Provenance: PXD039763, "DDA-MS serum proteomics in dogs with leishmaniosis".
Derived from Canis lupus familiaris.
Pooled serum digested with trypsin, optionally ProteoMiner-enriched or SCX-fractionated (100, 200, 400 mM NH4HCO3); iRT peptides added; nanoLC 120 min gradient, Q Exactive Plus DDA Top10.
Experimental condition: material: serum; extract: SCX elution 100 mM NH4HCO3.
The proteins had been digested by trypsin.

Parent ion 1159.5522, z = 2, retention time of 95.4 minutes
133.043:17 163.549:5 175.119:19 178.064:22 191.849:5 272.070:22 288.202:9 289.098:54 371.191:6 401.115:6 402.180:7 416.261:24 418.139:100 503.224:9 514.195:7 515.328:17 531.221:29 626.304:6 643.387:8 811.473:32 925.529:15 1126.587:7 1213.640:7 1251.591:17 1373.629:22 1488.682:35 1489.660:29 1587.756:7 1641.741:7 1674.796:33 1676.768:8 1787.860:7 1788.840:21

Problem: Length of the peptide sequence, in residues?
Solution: It contains 20 residues.

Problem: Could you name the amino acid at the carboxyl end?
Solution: Arginine, R.

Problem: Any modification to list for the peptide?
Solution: Yes, report carbamidomethylation on C1 and carbamidomethylation on C9.

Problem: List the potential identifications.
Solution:
1. C[Carbamidomethyl]QEILSVDC[Carbamidomethyl]SSNNPAQVQLR (confidence 0.99)

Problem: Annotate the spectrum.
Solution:
* 418.139 = b3
* 289.098 = b2
* 1488.682 = y13
* 1674.796 = y15
* 811.473 = y7
* 531.221 = b4
* 416.261 = y3
* 272.070 = b2-NH3
* 175.119 = y1
* 133.043 = a1
* 515.328 = y4
* 925.529 = y8
* 503.224 = a4
* 288.202 = y2
* 643.387 = y5
* 514.195 = b4-NH3
* 1787.860 = y16
* 1126.587 = y10
* 1213.640 = y11
* 1587.756 = y14
* 626.304 = b5-H2O
* 371.191 = int. QEI
* 401.115 = b3-NH3

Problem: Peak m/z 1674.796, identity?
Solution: The identity of the m/z 1674.796 peak is y15: the last 15 residues (SVDCSSNNPAQVQLR), charge 1+.